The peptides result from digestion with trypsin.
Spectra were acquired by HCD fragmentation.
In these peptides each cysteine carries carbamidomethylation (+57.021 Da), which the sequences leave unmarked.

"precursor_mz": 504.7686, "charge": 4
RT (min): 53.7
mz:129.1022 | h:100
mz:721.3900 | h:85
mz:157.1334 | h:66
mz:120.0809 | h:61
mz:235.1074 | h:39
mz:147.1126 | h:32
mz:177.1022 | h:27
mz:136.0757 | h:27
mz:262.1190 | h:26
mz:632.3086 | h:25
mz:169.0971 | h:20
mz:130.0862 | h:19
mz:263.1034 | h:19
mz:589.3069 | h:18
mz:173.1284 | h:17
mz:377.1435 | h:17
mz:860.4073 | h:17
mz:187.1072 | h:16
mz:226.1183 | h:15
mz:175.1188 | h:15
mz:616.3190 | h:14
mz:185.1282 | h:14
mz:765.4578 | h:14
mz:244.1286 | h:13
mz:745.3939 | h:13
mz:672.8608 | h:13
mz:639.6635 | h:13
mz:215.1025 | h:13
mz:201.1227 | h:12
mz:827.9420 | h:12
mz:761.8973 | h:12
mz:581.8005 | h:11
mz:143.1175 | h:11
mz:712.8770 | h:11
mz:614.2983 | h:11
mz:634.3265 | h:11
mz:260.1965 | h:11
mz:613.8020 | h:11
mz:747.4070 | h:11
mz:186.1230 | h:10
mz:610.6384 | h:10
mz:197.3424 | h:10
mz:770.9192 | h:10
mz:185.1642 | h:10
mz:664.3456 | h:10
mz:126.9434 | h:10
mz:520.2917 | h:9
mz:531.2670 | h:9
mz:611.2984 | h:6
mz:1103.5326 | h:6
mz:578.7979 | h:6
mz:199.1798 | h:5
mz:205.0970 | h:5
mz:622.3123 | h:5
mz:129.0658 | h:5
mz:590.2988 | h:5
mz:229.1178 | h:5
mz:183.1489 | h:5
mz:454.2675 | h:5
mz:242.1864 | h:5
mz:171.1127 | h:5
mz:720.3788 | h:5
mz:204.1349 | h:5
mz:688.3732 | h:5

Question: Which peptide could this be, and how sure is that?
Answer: VDFNVPLKDKDITNNQR 99%

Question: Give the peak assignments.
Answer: y12^2 721.39, F immonium 120.08, y5 632.31, int(DFN) 377.14, y7 860.41, a2 187.11, y1 175.12, y10^2 616.32, y6 745.39, y11^2 672.86, y16^3 639.66, b2 215.10, y14^2 827.94, y12-NH3^2 712.88, y5-H2O 614.30, y13^2 770.92, y11-NH3^2 664.35, y4 531.27, y9 1103.53, int(PLKD) 454.27

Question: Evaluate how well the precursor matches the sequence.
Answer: The expected m/z is 504.7682, making the error +0.8 ppm.

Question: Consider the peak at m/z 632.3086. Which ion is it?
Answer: At m/z 632.3086 the ion is y5, which denotes the last 5 residues (TNNQR), charge 1+.

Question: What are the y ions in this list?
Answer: y1, y4, y5, y6, y7, y9, y10, y11, y12, y13, y14 and y16.